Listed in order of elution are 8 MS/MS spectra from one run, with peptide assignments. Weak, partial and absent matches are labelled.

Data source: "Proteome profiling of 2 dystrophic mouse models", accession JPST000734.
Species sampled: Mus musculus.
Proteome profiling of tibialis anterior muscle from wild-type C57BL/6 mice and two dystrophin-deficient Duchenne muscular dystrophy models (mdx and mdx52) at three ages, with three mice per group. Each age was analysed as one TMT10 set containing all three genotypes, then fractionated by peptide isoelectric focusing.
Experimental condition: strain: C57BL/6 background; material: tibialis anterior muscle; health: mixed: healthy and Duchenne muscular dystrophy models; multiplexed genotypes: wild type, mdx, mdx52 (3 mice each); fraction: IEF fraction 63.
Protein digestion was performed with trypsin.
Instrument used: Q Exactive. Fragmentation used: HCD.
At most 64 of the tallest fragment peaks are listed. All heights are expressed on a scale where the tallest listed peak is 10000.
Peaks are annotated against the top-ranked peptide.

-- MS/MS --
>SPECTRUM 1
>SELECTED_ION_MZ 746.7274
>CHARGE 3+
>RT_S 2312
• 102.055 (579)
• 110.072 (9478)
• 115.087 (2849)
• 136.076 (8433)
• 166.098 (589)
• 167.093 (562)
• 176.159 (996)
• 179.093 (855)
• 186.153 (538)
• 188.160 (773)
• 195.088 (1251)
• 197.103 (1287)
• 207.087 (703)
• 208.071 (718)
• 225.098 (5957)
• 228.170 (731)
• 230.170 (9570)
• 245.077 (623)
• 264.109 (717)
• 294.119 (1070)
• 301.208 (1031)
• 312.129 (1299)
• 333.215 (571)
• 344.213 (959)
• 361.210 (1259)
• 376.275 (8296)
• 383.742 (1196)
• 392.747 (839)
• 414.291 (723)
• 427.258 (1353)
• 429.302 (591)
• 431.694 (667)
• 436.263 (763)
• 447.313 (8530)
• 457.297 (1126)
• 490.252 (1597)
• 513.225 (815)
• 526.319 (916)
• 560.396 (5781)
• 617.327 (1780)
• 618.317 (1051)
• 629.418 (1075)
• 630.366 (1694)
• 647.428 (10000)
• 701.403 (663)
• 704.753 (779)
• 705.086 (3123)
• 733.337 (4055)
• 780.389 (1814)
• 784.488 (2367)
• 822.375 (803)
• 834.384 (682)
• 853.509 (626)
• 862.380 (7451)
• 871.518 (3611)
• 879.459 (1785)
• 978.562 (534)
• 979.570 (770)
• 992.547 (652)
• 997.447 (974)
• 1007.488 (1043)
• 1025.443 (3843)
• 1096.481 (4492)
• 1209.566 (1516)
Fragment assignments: imm(E) (102.055); imm(H) (110.072); imm(Y) (136.076); int(SH-CO) (197.103); int(SH-H2O) (207.087); int(SH) (225.098); whole tag (230.170); int(DE) (245.077); int(SHS-H2O) (294.119); int(SHS) (312.129); a1 (333.215); b1 (361.210); y1 (376.275); y5-H2O++ (383.742); y5++ (392.747); y6-H2O++ (427.258); y2-H2O (429.302); y6++ (436.263); y2 (447.313); b2 (490.252); y3 (560.396); b3 (618.317); y4-H2O (629.418); y4 (647.428); b4 (733.337); y5 (784.488); a5 (834.384); y6-H2O (853.509); b5 (862.380); y6 (871.518); a6 (997.447); b6 (1025.443); b7 (1096.481); b8 (1209.566)
Possible identities: {"(+229.16)-MEQDEYALRSHSLAK(+229.16) selected as M+2": "90%"}
Molecular formula: C91[13C]8H160N24[15N]2O30S | Theoretical neutral mass: 2235.1723 Da | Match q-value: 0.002 | Taxon: Mus musculus | Observed mass: 2237.160 Da (M+2 peak)

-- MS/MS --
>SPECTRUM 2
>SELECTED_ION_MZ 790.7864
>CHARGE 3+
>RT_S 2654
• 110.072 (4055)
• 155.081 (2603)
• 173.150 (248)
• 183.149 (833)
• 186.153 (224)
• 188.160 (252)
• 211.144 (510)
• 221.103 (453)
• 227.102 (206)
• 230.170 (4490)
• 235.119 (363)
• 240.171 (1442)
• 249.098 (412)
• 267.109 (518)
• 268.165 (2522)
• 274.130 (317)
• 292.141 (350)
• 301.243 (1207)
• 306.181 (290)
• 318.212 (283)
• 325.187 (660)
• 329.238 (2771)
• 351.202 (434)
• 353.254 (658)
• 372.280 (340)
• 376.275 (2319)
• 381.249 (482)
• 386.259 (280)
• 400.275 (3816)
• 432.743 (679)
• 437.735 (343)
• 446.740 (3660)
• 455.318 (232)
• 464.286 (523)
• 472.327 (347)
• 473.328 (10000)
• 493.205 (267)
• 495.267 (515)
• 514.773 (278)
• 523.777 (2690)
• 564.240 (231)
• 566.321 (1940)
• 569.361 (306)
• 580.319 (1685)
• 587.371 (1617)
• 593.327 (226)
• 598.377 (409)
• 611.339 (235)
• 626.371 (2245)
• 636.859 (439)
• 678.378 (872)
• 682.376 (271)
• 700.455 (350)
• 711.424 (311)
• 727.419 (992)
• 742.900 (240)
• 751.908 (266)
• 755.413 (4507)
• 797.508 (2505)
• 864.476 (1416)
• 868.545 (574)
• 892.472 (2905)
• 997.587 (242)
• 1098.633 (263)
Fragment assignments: imm(H) (110.072); int(PG) (155.081); int(PL-CO) (183.149); int(PL) (211.144); int(PE) (227.102); whole tag (230.170); int(HP) (235.119); int(EH-H2O) (249.098); int(EH) (267.109); int(PGL) (268.165); int(HPG) (292.141); a1 (301.243); int(PLN) (325.187); b1 (329.238); a2 (372.280); y1 (376.275); int(PGLL) (381.249); b2 (400.275); b6-H2O++ (437.735); b6++ (446.740); y2-H2O (455.318); y2 (473.328); int(PEEH) (493.205); b7++ (495.267); b8-H2O++ (514.773); b8++ (523.777); y3-H2O (569.361); b9++ (580.319); y3 (587.371); a4 (598.377); int(PGLLTE) (611.339); b4 (626.371); b10++ (636.859); b11-H2O++ (678.378); y4 (700.455); a5 (727.419); b12-H2O++ (742.900); b12++ (751.908); b5 (755.413); y5 (797.508); y14-NH3++ (864.476); y6 (868.545); b6 (892.472); y7 (997.587); y8 (1098.633)
Possible identities: {"(+229.16)-VAPEEHPGLLTEAPLNPK(+229.16)": "75%", "none of these": "25%"}
Observed mass: 2369.337 Da

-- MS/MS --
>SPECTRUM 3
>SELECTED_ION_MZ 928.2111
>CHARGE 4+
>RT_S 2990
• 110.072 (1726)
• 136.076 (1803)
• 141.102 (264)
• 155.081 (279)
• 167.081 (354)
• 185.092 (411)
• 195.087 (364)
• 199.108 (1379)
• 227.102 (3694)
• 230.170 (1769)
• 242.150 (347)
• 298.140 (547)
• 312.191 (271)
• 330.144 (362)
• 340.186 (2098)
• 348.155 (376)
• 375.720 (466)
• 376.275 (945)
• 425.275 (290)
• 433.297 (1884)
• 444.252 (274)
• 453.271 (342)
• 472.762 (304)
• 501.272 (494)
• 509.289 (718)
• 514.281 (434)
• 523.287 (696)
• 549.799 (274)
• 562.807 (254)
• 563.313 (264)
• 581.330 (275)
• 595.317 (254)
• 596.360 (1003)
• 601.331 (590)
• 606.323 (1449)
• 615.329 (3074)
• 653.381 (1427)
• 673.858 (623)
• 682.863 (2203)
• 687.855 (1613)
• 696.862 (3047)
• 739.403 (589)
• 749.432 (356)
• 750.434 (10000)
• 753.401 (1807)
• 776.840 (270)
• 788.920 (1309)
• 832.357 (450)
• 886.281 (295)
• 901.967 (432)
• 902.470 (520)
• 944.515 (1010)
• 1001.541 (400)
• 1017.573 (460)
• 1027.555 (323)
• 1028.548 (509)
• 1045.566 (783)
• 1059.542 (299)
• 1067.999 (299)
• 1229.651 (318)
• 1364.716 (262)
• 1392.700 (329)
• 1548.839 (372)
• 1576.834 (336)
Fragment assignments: imm(H) (110.072); imm(Y) (136.076); int(PG) (155.081); int(PS-H2O) (167.081); int(PS) (185.092); int(GH) (195.087); int(TP) (199.108); int(PE) (227.102); whole tag (230.170); int(IQ) (242.150); int(APE) (298.140); int(PSY-H2O) (330.144); int(PEI) (340.186); int(PSY) (348.155); y5++ (375.720); y1 (376.275); y2 (433.297); b5++ (444.252); int(PEII) (453.271); b6++ (472.762); b7-H2O++ (514.281); b7++ (523.287); b8-H2O++ (562.807); b8-H2O++ 13C (563.313); int(PEIIQ) (581.330); y3 (596.360); b9-H2O++ (606.323); b9++ (615.329); y4 (653.381); b10-H2O++ (687.855); b10++ (696.862); y5 (750.434); b11++ (753.401); y12++ (776.840); b12++ (788.920); y13-NH3++ (832.357); b14++ (901.967); b14++ 13C (902.470); b6 (944.515); a7 (1017.573); b7-H2O (1027.555); b7 (1045.566); y8 (1059.542); b9 (1229.651); a12 (1548.839); b12 (1576.834)
Possible identities: {"(+229.16)-LREVC(+57.02)GTPSYLAPEIIQC(+57.02)SMDDGHPGYGK(+229.16) selected as M+1": "98%"}
Molecular formula: C155[13C]8H256N40[15N]2O50S3 | Theoretical neutral mass: 3707.8152 Da | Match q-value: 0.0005 | Taxon: Mus musculus | Observed mass: 3708.815 Da (M+1 peak)

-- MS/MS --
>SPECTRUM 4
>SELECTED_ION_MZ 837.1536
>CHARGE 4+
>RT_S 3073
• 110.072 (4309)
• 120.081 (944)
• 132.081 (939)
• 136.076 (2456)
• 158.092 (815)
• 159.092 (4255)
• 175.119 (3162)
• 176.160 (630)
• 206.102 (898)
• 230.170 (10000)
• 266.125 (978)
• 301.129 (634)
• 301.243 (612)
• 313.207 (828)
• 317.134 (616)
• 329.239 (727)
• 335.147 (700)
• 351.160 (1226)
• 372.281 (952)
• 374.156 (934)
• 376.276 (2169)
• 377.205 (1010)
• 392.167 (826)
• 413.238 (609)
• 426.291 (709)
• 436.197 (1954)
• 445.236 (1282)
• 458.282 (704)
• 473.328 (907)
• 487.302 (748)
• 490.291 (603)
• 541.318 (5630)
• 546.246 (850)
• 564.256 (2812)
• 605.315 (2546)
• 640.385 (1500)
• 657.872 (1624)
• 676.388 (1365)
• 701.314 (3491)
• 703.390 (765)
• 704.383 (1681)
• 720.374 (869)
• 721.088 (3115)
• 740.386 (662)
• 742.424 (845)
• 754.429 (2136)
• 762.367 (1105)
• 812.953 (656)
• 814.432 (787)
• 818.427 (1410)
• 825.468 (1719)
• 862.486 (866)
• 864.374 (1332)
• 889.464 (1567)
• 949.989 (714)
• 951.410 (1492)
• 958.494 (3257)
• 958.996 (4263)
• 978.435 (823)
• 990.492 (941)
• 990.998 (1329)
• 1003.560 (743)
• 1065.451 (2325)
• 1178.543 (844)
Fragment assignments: imm(H) (110.072); imm(Y) (136.076); y1-NH3 (158.092); imm(W) (159.092); y1 (175.119); whole tag (230.170); int(HQ) (266.125); int(YH) (301.129); y2 (335.147); y5++ (351.160); b1 (377.205); b2-CH4SO (426.291); y3 (436.197); b2 (490.291); b3-CH4SO (541.318); y4-H2O (546.246); y4 (564.256); b3 (605.315); b4-CH4SO (640.385); a4 (676.388); y5 (701.314); b4 (704.383); b5-CH4SO (754.429); int(DK(+229.16)EC(+57.02)) (762.367); b5 (818.427); b6-CH4SO (825.468); y6 (864.374); b6 (889.464); y7 (951.410); b13++ (990.492); b13++ 13C (990.998); y8 (1065.451); y9 (1178.543)
Possible identities: {"(+229.16)-M(+15.99)IDVNALTDK(+229.16)EC(+57.02)DWLNSYHQTC(+57.02)R selected as M+2": "99%"}
Molecular formula: C136[13C]8H225N37[15N]2O46S3 | Theoretical neutral mass: 3342.5837 Da | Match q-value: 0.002 | Taxon: Mus musculus | Observed mass: 3344.585 Da (M+2 peak)

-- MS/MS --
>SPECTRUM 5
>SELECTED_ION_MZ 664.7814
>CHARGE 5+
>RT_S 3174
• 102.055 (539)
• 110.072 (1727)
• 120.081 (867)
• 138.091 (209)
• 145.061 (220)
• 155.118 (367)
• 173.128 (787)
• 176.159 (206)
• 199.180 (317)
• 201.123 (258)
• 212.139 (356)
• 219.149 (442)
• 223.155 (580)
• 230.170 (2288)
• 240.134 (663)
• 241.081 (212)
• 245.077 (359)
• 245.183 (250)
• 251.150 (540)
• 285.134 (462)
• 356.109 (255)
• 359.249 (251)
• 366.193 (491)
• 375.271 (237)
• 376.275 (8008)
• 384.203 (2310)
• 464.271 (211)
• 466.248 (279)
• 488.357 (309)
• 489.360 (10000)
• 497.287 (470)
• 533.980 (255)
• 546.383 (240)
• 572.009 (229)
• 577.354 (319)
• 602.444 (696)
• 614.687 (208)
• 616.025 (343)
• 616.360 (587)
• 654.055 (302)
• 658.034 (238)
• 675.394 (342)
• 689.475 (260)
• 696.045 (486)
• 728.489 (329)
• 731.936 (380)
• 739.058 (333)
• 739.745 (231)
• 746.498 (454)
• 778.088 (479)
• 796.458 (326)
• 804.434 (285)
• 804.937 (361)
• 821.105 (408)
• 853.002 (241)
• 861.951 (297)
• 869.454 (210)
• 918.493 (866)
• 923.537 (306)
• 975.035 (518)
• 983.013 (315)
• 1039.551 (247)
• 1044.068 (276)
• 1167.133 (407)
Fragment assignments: imm(E) (102.055); imm(H) (110.072); imm(F) (120.081); int(SG) (145.061); int(SI-CO) (173.128); int(SI) (201.123); a2 (219.149); int(HI-CO) (223.155); whole tag (230.170); int(ED) (245.077); y2++ (245.183); int(HI) (251.150); int(FH) (285.134); y1-NH3 (359.249); b3-H2O (366.193); y1 (376.275); b3 (384.203); y2 (489.360); b4 (497.287); y3 (602.444); b12+++ (616.025); b12+++ 13C (616.360); y4 (689.475); y5-H2O (728.489); b15+++ (739.745); y5 (746.498); b16+++ (778.088); b17+++ (821.105); b12++ (923.537)
Possible identities: {"VFHILDK(+229.16)DK(+229.16)SGFIEEDELGSILK(+229.16)": "99%"}
Molecular formula: C144[13C]12H250N31[15N]3O44 | Theoretical neutral mass: 3318.8684 Da | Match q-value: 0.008 | Taxon: Mus musculus | Observed mass: 3318.871 Da

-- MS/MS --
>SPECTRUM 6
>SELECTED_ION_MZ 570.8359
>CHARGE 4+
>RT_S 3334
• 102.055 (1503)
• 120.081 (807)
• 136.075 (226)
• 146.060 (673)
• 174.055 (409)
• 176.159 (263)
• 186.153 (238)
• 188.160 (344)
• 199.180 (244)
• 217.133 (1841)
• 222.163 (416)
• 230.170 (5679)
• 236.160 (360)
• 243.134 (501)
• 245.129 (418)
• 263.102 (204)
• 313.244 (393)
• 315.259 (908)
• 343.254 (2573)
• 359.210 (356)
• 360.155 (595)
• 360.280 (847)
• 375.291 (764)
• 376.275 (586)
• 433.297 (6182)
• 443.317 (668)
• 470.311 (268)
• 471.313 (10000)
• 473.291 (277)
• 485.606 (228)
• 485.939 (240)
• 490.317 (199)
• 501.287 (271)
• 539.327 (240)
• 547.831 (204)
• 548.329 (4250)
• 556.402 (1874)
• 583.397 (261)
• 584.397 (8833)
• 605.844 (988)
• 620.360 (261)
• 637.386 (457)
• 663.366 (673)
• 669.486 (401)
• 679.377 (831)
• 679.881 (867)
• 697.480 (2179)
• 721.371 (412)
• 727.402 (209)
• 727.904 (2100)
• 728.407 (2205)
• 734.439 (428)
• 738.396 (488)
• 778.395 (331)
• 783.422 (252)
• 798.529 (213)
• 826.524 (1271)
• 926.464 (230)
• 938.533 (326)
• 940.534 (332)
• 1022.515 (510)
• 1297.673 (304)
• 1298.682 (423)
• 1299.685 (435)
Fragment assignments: imm(E) (102.055); imm(F) (120.081); int(PF-CO) (217.133); whole tag (230.170); int(LE) (243.134); int(PF) (245.129); int(FD) (263.102); a1 (315.259); b1 (343.254); int(PFD) (360.155); y1 (376.275); y2 (433.297); a2 (443.317); b2 (471.313); int(DK(+229.16)) (473.291); y8+++ (485.606); y8+++ 13C (485.939); y5-H2O++ (539.327); y3 (548.329); a3 (556.402); b3 (584.397); y6++ (605.844); int(FDK(+229.16)) (620.360); int(DK(+229.16)W(+3.99)) (663.366); a4 (669.486); y7++ (679.377); y7++ 13C (679.881); b4 (697.480); y4-NH3 (721.371); y8++ (727.904); y8++ 13C (728.407); y4 (738.396); int(DK(+229.16)W(+3.99)D) (778.395); y9-H2O++ (783.422); a5 (798.529); b5 (826.524); int(PFDK(+229.16)W(+3.99)D) (1022.515)
Possible identities: {"(+229.16)-LQLLEPFDK(+229.16)W(+3.99)DGK(+229.16)": "85%", "none of these": "15%"}
Molecular formula: C98[13C]12H173N20[15N]3O28 | Theoretical neutral mass: 2279.3134 Da | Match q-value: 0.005 | Taxon: Mus musculus | Observed mass: 2279.314 Da

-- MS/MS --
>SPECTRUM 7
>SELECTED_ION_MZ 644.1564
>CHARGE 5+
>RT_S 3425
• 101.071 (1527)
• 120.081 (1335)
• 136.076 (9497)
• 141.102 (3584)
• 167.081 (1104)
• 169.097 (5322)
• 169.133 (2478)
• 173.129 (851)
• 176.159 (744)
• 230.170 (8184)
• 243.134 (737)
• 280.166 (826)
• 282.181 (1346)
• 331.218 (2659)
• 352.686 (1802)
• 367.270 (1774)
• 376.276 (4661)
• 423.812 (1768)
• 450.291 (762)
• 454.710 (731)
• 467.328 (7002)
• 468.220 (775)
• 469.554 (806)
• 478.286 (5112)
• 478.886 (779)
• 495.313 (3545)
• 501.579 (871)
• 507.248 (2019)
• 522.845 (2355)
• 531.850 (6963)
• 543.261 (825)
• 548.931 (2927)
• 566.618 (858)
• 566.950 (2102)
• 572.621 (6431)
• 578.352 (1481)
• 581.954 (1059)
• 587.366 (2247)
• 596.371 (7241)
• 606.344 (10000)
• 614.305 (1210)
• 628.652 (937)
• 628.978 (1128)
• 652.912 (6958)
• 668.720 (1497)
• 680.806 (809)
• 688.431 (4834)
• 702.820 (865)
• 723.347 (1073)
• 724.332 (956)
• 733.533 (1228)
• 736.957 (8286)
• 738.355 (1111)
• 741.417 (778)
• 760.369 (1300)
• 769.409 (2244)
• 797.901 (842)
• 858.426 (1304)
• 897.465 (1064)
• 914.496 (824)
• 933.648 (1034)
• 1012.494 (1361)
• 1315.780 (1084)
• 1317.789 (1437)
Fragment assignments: imm(Y) (136.076); whole tag (230.170); y2++ (367.270); y1 (376.276); y3++ (423.812); y4++ (467.328); y5-H2O++ (522.845); y5++ (531.850); y2 (733.533); y4 (933.648)
Possible identities: {"(+229.16)-M(+15.99)ASASASK(+229.16)YNSHSLENESIK(+229.16)K(+229.16) selected as M+2": "25%", "(+229.16)-M(+15.99)ASASASK(+229.16)YNSHSLEN(+0.98)ESIK(+229.16)K(+229.16) selected as M+1": "25%", "(+229.16)-M(+15.99)ASASASK(+229.16)YN(+0.98)SHSLENESIK(+229.16)K(+229.16) selected as M+1": "10%", "none of these": "40%"}
Either deamidation, or the instrument picked a heavier isotope.
Observed mass: 3215.746 Da (M+2 peak)

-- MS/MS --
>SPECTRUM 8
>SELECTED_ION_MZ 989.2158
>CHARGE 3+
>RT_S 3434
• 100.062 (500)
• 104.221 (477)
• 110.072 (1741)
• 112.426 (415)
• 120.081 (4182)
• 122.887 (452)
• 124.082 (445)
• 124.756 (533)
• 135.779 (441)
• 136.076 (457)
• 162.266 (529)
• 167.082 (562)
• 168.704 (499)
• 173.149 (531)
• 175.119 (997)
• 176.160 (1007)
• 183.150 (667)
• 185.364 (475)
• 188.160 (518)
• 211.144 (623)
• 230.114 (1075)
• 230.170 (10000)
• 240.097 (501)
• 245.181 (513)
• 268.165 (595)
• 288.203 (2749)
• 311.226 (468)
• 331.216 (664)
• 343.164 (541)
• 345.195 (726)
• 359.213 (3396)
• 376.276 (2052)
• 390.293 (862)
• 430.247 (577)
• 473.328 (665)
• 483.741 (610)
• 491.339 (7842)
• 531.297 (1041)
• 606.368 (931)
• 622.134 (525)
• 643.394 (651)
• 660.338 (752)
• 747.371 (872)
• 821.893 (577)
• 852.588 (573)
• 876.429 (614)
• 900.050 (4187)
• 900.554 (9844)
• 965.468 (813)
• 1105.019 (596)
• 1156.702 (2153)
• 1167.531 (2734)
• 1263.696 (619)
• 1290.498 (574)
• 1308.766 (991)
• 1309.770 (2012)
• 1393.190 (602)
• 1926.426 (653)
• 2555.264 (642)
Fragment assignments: none
Possible identities: no reliable match
Observed mass: 2964.626 Da